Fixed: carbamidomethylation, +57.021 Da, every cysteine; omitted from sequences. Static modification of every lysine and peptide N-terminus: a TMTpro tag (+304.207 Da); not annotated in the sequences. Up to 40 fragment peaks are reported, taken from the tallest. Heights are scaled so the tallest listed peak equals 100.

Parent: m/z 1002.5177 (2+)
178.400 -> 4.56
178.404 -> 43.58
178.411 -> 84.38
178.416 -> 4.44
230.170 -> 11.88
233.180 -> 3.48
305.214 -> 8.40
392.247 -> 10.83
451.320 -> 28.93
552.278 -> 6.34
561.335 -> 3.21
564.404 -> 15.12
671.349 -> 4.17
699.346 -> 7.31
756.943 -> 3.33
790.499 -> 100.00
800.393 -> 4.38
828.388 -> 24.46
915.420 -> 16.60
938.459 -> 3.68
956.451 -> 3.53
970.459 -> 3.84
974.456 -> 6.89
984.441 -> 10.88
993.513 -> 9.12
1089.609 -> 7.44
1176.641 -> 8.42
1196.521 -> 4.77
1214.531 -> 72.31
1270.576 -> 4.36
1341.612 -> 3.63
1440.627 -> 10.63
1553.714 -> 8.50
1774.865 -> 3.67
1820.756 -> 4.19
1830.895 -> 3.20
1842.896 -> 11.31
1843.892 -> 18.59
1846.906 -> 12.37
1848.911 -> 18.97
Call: SCFESSPDPELK - confident, 99%
PTMs: only the fixed ones
Formula: C75[13C]14H140N16[15N]4O29S
Calculated mass: 2003.0167 Da
Error: +2.1 ppm
Intensity explained: 58%
Cleavages seen: 8 of 11
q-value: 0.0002
Organism: Homo sapiens
Residues whose order the peaks leave open: S6-D8, P9-E10
Matched peaks: y1 at 451.32 | y2 at 564.40 | y4 at 790.50 | y7 at 1089.61 | y8 at 1176.64 | b1 at 392.25 | b2 at 552.28 | b3 at 699.35 | b4 at 828.39 | b5 at 915.42 | b8 at 1214.53 | b10 at 1440.63 | b11 at 1553.71 | b6-H2O at 984.44 | b8-H2O at 1196.52 | a3 at 671.35 | a4 at 800.39 | prec-H2O++ at 993.51 | tag ion at 305.21

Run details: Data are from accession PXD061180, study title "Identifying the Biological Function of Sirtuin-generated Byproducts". The sample was taken from Homo sapiens. Sample details: strain: HCT116; material: cell lysate; extract: soluble fraction after 48-58 °C heat gradient; multiplexed treatments: water control, O-acetyl-ADP-ribose, ADP-ribose, nicotinamide, NAD, AMP (1 mM each). Digested with trypsin. The measurements used Orbitrap Fusion Lumos as the mass spectrometer and HCD for fragmentation.